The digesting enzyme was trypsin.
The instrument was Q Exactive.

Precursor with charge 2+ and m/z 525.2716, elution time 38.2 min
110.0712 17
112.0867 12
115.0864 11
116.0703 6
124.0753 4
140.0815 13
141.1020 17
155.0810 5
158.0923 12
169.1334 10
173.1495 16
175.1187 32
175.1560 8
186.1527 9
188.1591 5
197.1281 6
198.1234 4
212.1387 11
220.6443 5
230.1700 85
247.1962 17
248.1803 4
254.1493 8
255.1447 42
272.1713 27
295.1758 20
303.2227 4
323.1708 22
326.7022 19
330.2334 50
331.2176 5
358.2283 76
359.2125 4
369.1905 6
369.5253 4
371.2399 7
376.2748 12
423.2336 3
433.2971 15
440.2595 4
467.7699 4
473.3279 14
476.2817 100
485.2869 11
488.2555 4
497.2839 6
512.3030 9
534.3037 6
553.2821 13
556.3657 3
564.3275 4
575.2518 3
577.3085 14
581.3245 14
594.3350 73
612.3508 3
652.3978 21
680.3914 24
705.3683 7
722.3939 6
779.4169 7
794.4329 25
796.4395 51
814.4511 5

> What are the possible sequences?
{"(+229.16)-QPGS(+79.97)VPR": 0.99}

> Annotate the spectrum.
112.0867 (immonium R-NH3), 155.0810 (int(PG)), 158.0923 (y1-NH3), 169.1334 (int(VP-CO)), 175.1187 (y1), 197.1281 (int(VP)), 230.1700 (whole tag), 255.1447 (y2-NH3), 272.1713 (y2), 330.2334 (a1), 358.2283 (b1), 371.2399 (y3), 440.2595 (y4-H3PO4), 476.2817 (p-H3PO4++), 497.2839 (y5-H3PO4), 512.3030 (b3), 581.3245 (b4-H3PO4), 594.3350 (y6-H3PO4), 680.3914 (b5-H3PO4)